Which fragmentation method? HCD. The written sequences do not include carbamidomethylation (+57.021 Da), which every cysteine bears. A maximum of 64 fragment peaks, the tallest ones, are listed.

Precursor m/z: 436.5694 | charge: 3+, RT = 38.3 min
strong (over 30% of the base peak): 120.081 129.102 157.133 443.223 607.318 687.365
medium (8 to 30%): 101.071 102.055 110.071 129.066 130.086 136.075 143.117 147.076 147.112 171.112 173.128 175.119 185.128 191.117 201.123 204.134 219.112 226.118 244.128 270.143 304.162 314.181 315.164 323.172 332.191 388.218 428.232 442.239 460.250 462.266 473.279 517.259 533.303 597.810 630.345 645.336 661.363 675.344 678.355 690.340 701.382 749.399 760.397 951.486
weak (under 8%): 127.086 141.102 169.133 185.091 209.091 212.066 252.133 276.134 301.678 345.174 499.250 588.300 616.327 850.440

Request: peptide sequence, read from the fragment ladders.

The neutral mass is 1306.686 Da for the 3+ precursor at m/z 436.5694.

Here is the y series, read from the C-terminus and starting from water plus a proton (19.018):
y1 147.112: +128.094 = K
y2 204.134: +57.022 = G
y3 332.191: +128.057 = Q
y4 460.250: +128.059 = Q
y5 607.318: +147.068 = F
y6 678.355: +71.037 = A
y7 749.399: +71.044 = A
y8 850.440: +101.041 = T
y9 951.486: +101.046 = T
Spacing between the final y ion and MH+: 356.21 = unidentified residues

b ladder, read from the N-terminal end, beginning with a proton (1.007):
b ion 630.345: +629.338 = unidentified residues
b ion 701.382: +71.037 = A

The steps fix [356.21 Da]TTAAFQQGK, where a mass stands for residues that they leave open.

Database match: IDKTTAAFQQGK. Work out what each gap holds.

356.21 Da is IDK, whose residues add up to 356.206.
The peptide's calculated mass is 1306.688 Da.

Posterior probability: 0.99
Peak assignments: y1 = 147.112, y2 = 204.134, y3 = 332.191, y4 = 460.250, y5 = 607.318, y5++ = 304.162, y6 = 678.355, y7 = 749.399, y8 = 850.440, y9 = 951.486, y11++ = 597.810, b6 = 630.345, b7 = 701.382, y1-H2O = 129.102, y1-NH3 = 130.086, y3-H2O = 314.181, y3-NH3 = 315.164, y4-H2O = 442.239, y4-NH3 = 443.223, a2 = 201.123, TAA-H2O internal = 226.118, TAA internal = 244.128, DKT internal = 345.174, Imm-Q = 101.071, Imm-F = 120.081